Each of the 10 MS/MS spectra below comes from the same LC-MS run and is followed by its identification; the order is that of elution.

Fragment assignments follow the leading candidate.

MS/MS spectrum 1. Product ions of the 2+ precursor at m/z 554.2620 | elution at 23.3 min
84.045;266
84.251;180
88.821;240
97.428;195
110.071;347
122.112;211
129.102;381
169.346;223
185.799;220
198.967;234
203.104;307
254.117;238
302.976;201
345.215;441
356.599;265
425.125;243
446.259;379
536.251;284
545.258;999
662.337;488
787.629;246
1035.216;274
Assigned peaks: 345.215 [y3 +PTK], 446.259 [y4 +T], 662.337 [y6 +SE], 129.102 [y1-H2O], 545.258 [precursor-H2O^2+], 84.045 [Imm-E-H2O]
Assignment: QSTESETPTK, 90%
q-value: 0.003 | Protein: GRB2-associated-binding protein 1 (Gab1, Q9QYY0) | Residues: 683-692

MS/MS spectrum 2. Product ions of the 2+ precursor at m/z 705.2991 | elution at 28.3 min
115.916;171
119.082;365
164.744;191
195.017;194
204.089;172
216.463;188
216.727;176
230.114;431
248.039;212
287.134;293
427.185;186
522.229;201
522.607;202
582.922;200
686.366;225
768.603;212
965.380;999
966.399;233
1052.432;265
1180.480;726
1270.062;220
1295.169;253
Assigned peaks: 965.380 [y8], 1052.432 [y9 +S], 1180.480 [y11 +GA], 230.114 [b2 +TQ], 287.134 [b3 +G]
Assignment: TQGASPEDTC[Carbamidomethyl]SEK, 90%
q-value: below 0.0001 | Protein: Transmembrane protein 131-like (Tmem131l, Q3U3D7) | Residues: 1167-1179

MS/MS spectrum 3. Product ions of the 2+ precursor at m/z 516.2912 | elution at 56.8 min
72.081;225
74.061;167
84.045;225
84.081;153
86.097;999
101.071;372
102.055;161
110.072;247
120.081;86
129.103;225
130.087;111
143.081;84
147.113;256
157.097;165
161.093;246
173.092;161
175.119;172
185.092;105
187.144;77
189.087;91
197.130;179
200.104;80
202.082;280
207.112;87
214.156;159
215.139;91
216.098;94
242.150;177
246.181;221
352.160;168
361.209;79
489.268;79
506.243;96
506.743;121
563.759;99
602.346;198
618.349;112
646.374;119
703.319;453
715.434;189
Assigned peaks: 147.113 [y1 +K], 246.181 [y2 +V], 361.209 [y3 +D], 489.268 [y4 +Q], 602.346 [y5 +L], 715.434 [y6 +L], 189.087 [b2 +TS], 129.103 [y1-H2O], 130.087 [y1-NH3], 74.061 [a1], 161.093 [a2], 72.081 [Imm-V], 84.045 [Imm-Q-NH3], 84.081 [Imm-K-NH3], 86.097 [Imm-L/I], 101.071 [Imm-Q]
Assignment: TSQLLQDVK, 99%
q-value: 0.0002 | Protein: Nesprin-2 (Syne2, Q6ZWQ0) | Residues: 3960-3968

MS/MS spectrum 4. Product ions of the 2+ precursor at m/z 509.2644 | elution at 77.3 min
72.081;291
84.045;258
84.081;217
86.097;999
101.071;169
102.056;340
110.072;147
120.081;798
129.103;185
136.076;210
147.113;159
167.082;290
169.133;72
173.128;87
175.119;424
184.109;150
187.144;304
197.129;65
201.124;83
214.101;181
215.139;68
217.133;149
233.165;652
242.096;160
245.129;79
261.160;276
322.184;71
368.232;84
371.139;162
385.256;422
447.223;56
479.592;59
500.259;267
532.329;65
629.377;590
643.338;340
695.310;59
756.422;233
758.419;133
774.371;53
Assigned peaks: 175.119 [y1 +R], 385.256 [y3 +PL], 532.329 [y4 +F], 629.377 [y5 +P], 758.419 [y6 +E], 368.232 [y3-NH3], 242.096 [b2-H2O], 371.139 [b3-H2O], 101.071 [a1], 500.259 [precursor-H2O^2+], 217.133 [internal-PF-CO], 245.129 [internal-PF], 84.045 [Imm-E-H2O], 86.097 [Imm-L/I], 102.056 [Imm-E], 120.081 [Imm-F]
Assignment: QMEPFPLR, 99%
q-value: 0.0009 | Protein: Peptide deformylase, mitochondrial (Pdf, S4R2K0) | Residues: 132-139

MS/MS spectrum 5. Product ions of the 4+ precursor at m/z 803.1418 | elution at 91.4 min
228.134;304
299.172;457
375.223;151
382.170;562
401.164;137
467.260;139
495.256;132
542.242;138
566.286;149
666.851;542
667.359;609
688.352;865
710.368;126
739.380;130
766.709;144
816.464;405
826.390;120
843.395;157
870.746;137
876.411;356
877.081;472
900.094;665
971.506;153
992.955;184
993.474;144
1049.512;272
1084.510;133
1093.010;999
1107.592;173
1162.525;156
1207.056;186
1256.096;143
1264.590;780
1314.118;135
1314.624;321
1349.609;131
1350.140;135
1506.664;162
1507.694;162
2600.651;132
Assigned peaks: 375.223 [y3 +LDK], 688.352 [y6 +PTD], 1162.525 [y10], 1506.664 [y13 +SQE], 992.955 [y17^2+], 1049.512 [y18^2+ +I], 1093.010 [y19^2+ +S], 766.709 [y20^3+ +I], 1207.056 [y21^2+ +D], 1264.590 [y22^2+ +D], 843.395 [y22^3+], 1314.118 [y23^2+ +V], 876.411 [y23^3+], 1349.609 [y24^2+ +A], 900.094 [y24^3+], 1084.510 [y19-NH3^2+], 382.170 [b5-NH3], 495.256 [b6-NH3], 566.286 [b7-NH3], 228.134 [internal-NL], 299.172 [internal-GGIA], 401.164 [internal-AVDD], 542.242 [internal-PTDLD], 1314.624 [y23^2+ 13C]
Assignment: GNLGGIAVDDISINNHISQEDC[Carbamidomethyl]AKPTDLDK, 90%
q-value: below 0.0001 | Protein: Neuropilin-1 (Nrp1, P97333) | Residues: 788-817

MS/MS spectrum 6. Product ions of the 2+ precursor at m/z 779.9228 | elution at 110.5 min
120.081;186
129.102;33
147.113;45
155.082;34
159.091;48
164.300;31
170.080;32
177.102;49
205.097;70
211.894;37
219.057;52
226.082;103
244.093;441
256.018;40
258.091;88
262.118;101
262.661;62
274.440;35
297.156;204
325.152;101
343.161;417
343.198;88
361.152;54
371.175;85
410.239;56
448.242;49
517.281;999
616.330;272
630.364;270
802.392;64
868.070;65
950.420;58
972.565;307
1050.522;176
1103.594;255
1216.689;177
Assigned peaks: 147.113 [y1 +K], 517.281 [y4 +PC[Carbamidomethyl]I], 630.364 [y5 +L], 1103.594 [y9], 1216.689 [y10 +I], 244.093 [b2 +EN], 343.161 [b3 +V], 129.102 [y1-H2O], 226.082 [b2-H2O], 325.152 [b3-H2O], 258.091 [internal-PC[Carbamidomethyl]], 343.198 [internal-TQI], 361.152 [internal-MTQ], 371.175 [internal-LPC[Carbamidomethyl]]
Assignment: ENVIMTQILPC[Carbamidomethyl]IK, 99%
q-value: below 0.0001 | Protein: Serine/threonine-protein phosphatase 2A 65 kDa regulatory subunit A alpha isoform (Ppp2r1a, Q76MZ3) | Residues: 319-331

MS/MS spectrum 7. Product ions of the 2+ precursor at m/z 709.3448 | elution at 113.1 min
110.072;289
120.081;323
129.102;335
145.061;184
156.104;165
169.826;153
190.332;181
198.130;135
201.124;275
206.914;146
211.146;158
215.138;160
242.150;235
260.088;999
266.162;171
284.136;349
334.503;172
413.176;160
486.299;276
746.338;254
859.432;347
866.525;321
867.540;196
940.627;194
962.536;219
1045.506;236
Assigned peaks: 284.136 [y2 +HQ], 859.432 [y7], 1045.506 [y8 +W], 145.061 [b2 +SG], 260.088 [b3 +D], 110.072 [Imm-H]
Assignment: SGDIWLDAYLHQ, 99%
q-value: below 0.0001 | Protein: Fatty acid desaturase 3 (Fads3, Q9JJE7) | Residues: 438-449

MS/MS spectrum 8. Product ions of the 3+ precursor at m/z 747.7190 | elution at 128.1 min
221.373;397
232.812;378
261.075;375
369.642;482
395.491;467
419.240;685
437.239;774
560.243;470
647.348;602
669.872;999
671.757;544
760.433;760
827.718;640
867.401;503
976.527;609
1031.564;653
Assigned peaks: 419.240 [y3 +FPR], 647.348 [y5 +LD], 760.433 [y6 +L], 669.872 [y12^2+], 437.239 [internal-PPIE]
Assignment: LSQTDEGATPPIEAALLDFPR, 90%
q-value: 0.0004 | Protein: Nesprin-2 (Syne2, Q6ZWQ0) | Residues: 4187-4207

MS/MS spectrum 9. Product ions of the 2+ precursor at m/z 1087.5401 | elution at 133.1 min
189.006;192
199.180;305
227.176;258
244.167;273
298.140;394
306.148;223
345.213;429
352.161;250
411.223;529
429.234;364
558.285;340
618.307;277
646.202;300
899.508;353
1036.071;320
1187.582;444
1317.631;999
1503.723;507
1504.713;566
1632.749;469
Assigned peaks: 244.167 [y2 +PK], 345.213 [y3 +T], 899.508 [y8], 1317.631 [y12], 1503.723 [y13 +W], 1632.749 [y14 +E], 227.176 [b2 +LI], 429.234 [b4 +DS], 411.223 [b4-H2O], 199.180 [a2]
Assignment: LIDSLEWMDDGLVNDITPK, 90%
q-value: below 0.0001 | Protein: Fatty acyl-CoA reductase 1 (Far1, Q922J9) | Residues: 177-195

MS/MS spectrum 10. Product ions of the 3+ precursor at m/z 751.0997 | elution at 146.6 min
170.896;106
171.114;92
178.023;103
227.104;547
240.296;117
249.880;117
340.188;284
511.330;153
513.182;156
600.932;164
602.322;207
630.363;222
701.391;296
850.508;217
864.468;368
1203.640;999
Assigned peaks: 630.363 [y6], 701.391 [y7 +A], 864.468 [y8 +Y], 1203.640 [y11 +PEL], 602.322 [y11^2+], 171.114 [b2 +AV], 511.330 [b5 +LQV], 850.508 [b8 +PEL], 227.104 [internal-PE], 340.188 [internal-PEL]
Assignment: AVLQVPELVVPELYADVAGIR, 90%
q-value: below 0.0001 | Protein: Tyrosine-protein kinase STYK1 (Styk1, Q6J9G1) | Residues: 398-418

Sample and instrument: Taxon: Mus musculus. Experimental condition: strain: LLCsr; tumor type: lung cancer; extract: membrane-enriched fraction. The protease used was trypsin. Instrument used: Q Exactive. Fragmentation used: HCD.